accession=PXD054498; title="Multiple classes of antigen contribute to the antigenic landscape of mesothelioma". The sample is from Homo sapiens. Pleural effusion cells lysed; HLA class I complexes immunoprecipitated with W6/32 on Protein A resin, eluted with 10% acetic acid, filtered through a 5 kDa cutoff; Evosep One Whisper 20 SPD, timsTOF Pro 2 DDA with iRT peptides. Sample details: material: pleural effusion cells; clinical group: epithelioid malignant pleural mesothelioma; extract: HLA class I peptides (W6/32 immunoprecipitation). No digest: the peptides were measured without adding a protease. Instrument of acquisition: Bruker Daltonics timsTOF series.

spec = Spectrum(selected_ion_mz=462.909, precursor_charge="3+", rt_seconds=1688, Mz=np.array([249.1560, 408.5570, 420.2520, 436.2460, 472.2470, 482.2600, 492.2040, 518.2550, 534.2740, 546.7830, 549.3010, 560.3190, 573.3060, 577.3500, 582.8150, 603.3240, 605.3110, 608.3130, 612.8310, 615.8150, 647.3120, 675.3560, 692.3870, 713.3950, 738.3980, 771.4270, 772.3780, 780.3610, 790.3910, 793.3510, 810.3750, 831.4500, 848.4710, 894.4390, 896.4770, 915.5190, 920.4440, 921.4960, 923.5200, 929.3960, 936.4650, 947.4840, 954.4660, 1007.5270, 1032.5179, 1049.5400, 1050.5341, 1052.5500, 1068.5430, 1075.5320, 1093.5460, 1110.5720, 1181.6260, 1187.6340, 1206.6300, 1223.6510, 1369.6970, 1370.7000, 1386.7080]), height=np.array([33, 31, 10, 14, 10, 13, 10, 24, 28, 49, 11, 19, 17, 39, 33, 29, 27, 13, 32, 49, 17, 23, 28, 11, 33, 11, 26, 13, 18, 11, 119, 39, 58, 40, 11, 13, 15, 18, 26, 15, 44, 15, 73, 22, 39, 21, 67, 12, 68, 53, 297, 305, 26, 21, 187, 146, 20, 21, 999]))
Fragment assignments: 249.1560 (a2), 408.5570 (y9(3+)), 482.2600 (y7(2+)), 546.7830 (y8-18(2+)), 560.3190 (y4-17), 577.3500 (y4), 603.3240 (y9-18(2+)), 675.3560 (y5-17), 692.3870 (y5), 793.3510 (b6-17), 810.3750 (b6), 831.4500 (y6-17), 848.4710 (y6), 1093.5460 (y8-17), 1110.5720 (y8), 1206.6300 (y9-17), 1223.6510 (y9), 1386.7080 (precursor)
Top hit: YIFDRDVFRR
Confidence: almost certain
Could also be: none found
PTMs: none
Calculated monoisotopic mass: 1385.7204 Da
Matched intensity: 70%
Cleavages seen: 6 of 9
Species: Homo sapiens